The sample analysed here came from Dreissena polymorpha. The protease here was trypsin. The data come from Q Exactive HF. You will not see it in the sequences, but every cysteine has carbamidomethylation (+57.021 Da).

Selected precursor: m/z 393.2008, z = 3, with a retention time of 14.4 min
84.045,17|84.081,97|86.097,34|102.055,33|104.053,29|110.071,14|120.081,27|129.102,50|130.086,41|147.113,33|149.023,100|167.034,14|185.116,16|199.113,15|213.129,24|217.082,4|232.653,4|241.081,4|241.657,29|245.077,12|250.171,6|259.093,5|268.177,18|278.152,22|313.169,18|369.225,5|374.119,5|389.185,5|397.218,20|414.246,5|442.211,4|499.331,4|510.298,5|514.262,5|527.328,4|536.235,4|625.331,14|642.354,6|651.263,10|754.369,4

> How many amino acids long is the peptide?
Length: 9 residues.

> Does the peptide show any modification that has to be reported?
None to report.

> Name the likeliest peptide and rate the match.
1. KREIDEEMK (very strong, 99%)

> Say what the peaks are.
| m/z | ion |
|---|---|
| 84.045 | imm. E-H2O |
| 84.081 | imm. K-NH3 |
| 86.097 | imm. L/I |
| 102.055 | imm. E |
| 104.053 | imm. M |
| 129.102 | y1-H2O |
| 130.086 | y1-NH3 |
| 147.113 | y1 |
| 199.113 | b3-NH3++ |
| 268.177 | b2-NH3 |
| 278.152 | y2 |
| 313.169 | b5-NH3++ |
| 374.119 | DEE internal |
| 389.185 | y3-H2O |
| 397.218 | b3-NH3 |
| 414.246 | b3 |
| 442.211 | b7-NH3++ |
| 499.331 | a4 |
| 510.298 | b4-NH3 |
| 514.262 | REID internal |
| 527.328 | b4 |
| 536.235 | y4 |
| 625.331 | b5-NH3 |
| 642.354 | b5 |
| 651.263 | y5 |
| 754.369 | b6-NH3 |

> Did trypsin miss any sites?
The count is 2, after K1 and R2.